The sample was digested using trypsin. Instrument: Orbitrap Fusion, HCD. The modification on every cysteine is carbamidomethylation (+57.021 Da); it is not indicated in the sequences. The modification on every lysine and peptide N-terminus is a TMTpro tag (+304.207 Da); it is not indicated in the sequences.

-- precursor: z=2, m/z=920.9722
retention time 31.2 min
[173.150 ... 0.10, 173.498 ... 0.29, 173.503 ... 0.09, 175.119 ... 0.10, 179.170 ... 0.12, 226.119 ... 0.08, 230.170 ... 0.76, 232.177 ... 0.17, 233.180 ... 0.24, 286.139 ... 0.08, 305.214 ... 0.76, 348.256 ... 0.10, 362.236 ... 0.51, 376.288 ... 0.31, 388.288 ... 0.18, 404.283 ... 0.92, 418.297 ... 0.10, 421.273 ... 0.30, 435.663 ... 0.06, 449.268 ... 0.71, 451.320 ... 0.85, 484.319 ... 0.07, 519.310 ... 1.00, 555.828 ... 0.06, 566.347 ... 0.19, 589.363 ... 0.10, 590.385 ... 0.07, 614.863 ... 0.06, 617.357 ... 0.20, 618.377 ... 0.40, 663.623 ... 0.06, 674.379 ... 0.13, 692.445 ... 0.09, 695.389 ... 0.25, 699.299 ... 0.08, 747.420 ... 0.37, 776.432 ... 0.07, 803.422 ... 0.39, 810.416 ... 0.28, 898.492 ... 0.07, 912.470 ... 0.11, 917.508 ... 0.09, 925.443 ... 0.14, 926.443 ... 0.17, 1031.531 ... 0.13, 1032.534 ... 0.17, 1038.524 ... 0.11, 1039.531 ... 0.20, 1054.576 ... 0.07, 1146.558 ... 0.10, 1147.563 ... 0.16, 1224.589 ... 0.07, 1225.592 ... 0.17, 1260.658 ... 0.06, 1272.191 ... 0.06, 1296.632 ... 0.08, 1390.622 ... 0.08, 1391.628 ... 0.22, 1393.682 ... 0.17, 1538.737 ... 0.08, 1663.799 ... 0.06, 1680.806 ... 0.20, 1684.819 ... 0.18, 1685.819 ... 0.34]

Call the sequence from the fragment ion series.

The precursor appears at m/z 920.9722 with charge 2+; its neutral mass is 1839.930 Da.

y ions read from the C-terminal end; the starting point is water plus a proton (19.018):
y1 451.320: +432.302 = K(+304.21)
y2 566.347: +115.027 = D
y3 695.389: +129.042 = E
y4 810.416: +115.027 = D
y5 925.443: +115.027 = D
y6 1038.524: +113.081 = L/I
y? 1224.589: +186.065 = a gap consistent with W, or A + D, or E + G
From the last y ion up to MH+: 616.35 = a gap, not read here

In the b series, reading runs from the N-terminus and begins at a proton (1.007):
b1 362.236: +361.229 = G with the terminal +304.21
b2 449.268: +87.032 = S
b4 617.357: +168.089 = a gap consistent with A + P
b5 674.379: +57.022 = G
b6 803.422: +129.043 = E
b8 1031.531: +228.109 = a gap consistent with D + L/I, or E + V, or M + P
b9 1146.558: +115.027 = D
b11 1390.622: +244.064 = a gap consistent with D + E
Delta mass, final b ion to full peptide (MH+ minus water): 432.30 = K(+304.21)

Putting the steps together: GS(168.089 Da)GELDDEDK. This is not a full sequence. L = Leu or Ile.

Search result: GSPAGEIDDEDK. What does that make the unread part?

The gap of 168.089 is PA, calculated 168.090.
Peptide mass: 1839.935 Da (calculated).

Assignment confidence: firm, 99%
Assigned peaks:
y(1) 451.320
whole tag 305.214
b(2) 449.268
b(1) 362.236
b(6) 803.422
a(2) 421.273
y(4) 810.416
y(3) 695.389
b(4) 617.357
y(2) 566.347
y(5) isotope 926.443
b(8) isotope 1032.534
y(5) 925.443
b(5) 674.379
b(8) 1031.531
y(6) 1038.524
a(4) 589.363
b(9) 1146.558
b(11) 1390.622
int(PAG) 226.119
y(8) 1224.589
b(7)-H2O 898.492